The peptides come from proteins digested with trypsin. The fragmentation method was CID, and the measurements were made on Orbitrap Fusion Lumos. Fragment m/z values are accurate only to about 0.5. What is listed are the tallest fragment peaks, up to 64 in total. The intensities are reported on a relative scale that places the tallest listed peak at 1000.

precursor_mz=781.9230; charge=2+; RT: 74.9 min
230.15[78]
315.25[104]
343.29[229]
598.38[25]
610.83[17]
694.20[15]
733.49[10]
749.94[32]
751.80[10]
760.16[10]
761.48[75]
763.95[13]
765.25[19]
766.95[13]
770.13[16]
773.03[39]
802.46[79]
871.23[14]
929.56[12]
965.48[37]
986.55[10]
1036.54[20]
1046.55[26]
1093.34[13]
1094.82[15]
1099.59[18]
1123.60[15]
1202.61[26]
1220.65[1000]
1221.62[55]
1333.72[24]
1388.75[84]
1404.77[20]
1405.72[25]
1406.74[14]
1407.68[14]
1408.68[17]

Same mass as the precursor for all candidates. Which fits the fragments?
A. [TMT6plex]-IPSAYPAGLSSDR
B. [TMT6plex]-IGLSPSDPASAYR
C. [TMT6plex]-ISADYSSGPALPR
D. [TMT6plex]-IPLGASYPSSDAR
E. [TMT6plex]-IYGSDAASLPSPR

Pick A, [TMT6plex]-IPSAYPAGLSSDR. b and y ions that find a matching peak: 13 for A, 4 for B, 4 for C, 6 for D and 5 for E.

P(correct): 0.99
Assignments: {"315.25": "a1", "343.29": "b1", "598.38": "b4", "761.48": "b5", "773.03": "precursor-H2O²⁺", "802.46": "y8", "929.56": "b7", "965.48": "y9", "986.55": "b8", "1202.61": "y12-H2O", "1220.65": "y12", "1221.62": "y12 M+1", "1388.75": "b12"}